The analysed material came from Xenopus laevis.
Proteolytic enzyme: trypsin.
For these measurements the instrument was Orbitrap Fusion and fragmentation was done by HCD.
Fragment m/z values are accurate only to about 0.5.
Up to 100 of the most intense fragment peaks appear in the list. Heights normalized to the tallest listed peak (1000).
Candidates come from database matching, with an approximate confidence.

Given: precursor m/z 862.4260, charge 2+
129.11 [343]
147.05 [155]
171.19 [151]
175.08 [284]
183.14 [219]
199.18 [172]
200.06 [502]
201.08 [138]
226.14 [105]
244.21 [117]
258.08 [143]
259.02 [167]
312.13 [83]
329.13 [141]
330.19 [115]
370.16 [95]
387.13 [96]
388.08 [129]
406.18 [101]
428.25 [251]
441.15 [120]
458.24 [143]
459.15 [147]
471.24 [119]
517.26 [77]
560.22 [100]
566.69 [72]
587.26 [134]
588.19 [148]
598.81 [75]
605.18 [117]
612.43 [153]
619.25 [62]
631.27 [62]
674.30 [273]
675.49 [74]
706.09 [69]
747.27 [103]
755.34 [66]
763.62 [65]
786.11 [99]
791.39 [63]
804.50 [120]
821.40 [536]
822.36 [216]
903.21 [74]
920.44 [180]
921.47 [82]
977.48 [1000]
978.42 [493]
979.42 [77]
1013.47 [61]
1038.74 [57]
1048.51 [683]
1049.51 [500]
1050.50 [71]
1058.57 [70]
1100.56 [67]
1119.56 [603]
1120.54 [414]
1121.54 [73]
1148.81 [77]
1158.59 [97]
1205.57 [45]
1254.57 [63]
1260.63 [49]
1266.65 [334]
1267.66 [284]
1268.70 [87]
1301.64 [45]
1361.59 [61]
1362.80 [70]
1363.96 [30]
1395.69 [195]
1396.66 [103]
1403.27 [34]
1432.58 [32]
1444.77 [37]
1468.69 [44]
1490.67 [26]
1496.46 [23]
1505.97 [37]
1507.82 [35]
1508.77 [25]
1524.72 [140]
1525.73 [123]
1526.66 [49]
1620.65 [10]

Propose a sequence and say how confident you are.
AQEEFAAGVFSNQAVR 99%

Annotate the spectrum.
  175.08 y1
  587.26 y5
  674.30 y6
  821.40 y7
  920.44 y8
  977.48 y9
  1048.51 y10
  1119.56 y11
  560.22 y11^2
  1266.65 y12
  1395.69 y13
  1524.72 y14
  200.06 b2
  329.13 b3
  458.24 b4
  605.18 b5
  747.27 b7
  1507.82 y14-NH3
  183.14 b2-NH3
  312.13 b3-NH3
  441.15 b4-NH3
  588.19 b5-NH3
  1361.59 b13-H2O
  1432.58 b14-H2O
  675.49 y6 isotope
  822.36 y7 isotope
  921.47 y8 isotope
  978.42 y9 isotope
  1049.51 y10 isotope
  1120.54 y11 isotope
  1267.66 y12 isotope
  1396.66 y13 isotope
  1508.77 y14-NH3 isotope
  1525.73 y14 isotope

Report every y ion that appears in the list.
y1, y5, y6, y7, y8, y9, y10, y11, y12, y13 and y14.

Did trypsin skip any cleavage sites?
No missed cleavages.

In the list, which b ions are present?
b2, b3, b4, b5 and b7.